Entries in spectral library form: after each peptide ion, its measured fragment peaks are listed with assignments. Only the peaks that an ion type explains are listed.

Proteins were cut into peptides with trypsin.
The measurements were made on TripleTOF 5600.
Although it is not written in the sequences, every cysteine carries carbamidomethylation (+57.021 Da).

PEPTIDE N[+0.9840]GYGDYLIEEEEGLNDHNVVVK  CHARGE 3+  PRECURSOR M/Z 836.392
136.077 16 imm Y
147.110 5 y1+
308.130 6 a3+
318.108 4 b3-H2O+
336.125 12 b3+
392.179 5 DYL internal
449.203 6 GDYL internal
480.174 4 a5+
490.158 9 b5-H2O+
508.169 9 b5+
653.219 5 b6-H2O+
671.240 10 b6+
741.357 10 y13++
766.292 9 b7-H2O+
784.314 13 b7+
805.897 14 y14++
830.713 8 precursor-NH3+++
897.398 5 b8+
924.482 7 y8+
1037.568 4 y9+
1058.027 8 y18++
1094.594 14 y10+
1223.632 7 y11+
1352.687 6 y12+
1464.706 4 y13-NH3+
1610.774 9 y14+
1723.848 22 y15+
1836.925 13 y16+
2000.000 10 y17+
2172.051 24 y19+
2507.159 100 precursor+
Est. probability: 98%

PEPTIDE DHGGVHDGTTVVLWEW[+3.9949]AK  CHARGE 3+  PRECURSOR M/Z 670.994
110.072 42 imm H
129.103 14 y1-H2O+
147.114 14 y1+
218.152 14 y2+
225.100 30 a2+
253.091 67 b2+
310.109 20 b3+
367.138 34 b4+
408.231 24 y3+
448.200 16 b5-H2O+
466.201 61 b5+
480.204 60 b10-H2O++
506.208 18 WEW[+3.9949] internal
519.249 12 y4-H2O+
529.739 31 b11-H2O++
537.269 32 y4+
538.737 30 b11++
575.268 15 a6+
588.275 56 b12++
603.257 16 b6+
705.346 14 y5-H2O+
718.299 16 b7+
723.337 100 y5+
818.421 22 y6-H2O+
836.423 97 y6+
876.365 21 b9+
935.494 95 y7+
959.391 16 b10-H2O+
977.405 24 b10+
1034.562 32 y8+
1076.482 18 b11+
1135.627 24 y9+
1175.550 25 b12+
1758.884 17 y16+
Est. probability: 90%